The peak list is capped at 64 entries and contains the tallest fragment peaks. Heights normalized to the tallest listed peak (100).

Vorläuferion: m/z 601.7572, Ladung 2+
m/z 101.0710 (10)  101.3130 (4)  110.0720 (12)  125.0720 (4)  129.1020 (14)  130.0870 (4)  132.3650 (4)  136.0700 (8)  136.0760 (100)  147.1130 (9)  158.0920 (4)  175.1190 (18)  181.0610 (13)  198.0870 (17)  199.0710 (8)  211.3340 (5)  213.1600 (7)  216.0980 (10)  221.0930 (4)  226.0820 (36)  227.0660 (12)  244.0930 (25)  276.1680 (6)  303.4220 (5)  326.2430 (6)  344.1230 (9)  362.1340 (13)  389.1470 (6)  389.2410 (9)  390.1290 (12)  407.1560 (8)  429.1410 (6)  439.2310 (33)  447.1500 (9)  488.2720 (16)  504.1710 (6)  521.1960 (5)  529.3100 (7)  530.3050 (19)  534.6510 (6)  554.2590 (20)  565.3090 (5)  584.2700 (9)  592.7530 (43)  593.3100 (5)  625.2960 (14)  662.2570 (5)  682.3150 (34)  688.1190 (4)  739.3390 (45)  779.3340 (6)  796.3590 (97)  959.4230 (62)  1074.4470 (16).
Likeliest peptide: QDYGGGADYTR (prob. 99%)
Molecular formula: C50H71N15O20 | Error: -0.1 ppm | Explained intensity: 73% | Bonds covered: 10 of 10 | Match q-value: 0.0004 | From protein: FHA domain-containing protein FhaA (fhaA, P71590) | Taxon: Mycobacterium tuberculosis | Stretches of unproven order: none
Peak labels: a1 = 101.0710 | imm Y = 136.0760 | y1-NH3 = 158.0920 | y1 = 175.1190 | a2 = 216.0980 | internal YG = 221.0930 | b2-H2O = 226.0820 | b2-NH3 = 227.0660 | b2 = 244.0930 | y2 = 276.1680 | b3-H2O = 389.1470 | b3-NH3 = 390.1290 | b3 = 407.1560 | y3 = 439.2310 | b4-NH3 = 447.1500 | b5-NH3 = 504.1710 | b5 = 521.1960 | y4 = 554.2590 | p-H2O++ = 592.7530 | y5 = 625.2960 | y6 = 682.3150 | y7 = 739.3390 | y8-NH3 = 779.3340 | y8 = 796.3590 | y9 = 959.4230 | y10 = 1074.4470

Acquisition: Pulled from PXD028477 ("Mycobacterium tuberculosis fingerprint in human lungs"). Species listed for the study: Homo sapiens and Mycobacterium tuberculosis H37Rv. EBC lyophilised; 35 µg protein in 5% SDS, TCEP/chloroacetamide, S-Trap trypsin digestion; nanoLC C18 50 cm, 60 min gradient, Q Exactive HF-X DDA top12 HCD; Mascot search against human and M. tuberculosis H37Rv. Sample conditions: material: exhaled breath condensate; extract: total protein, trypsin digest. Enzyme used for proteolysis: trypsin. These spectra were measured on Q Exactive HF-X.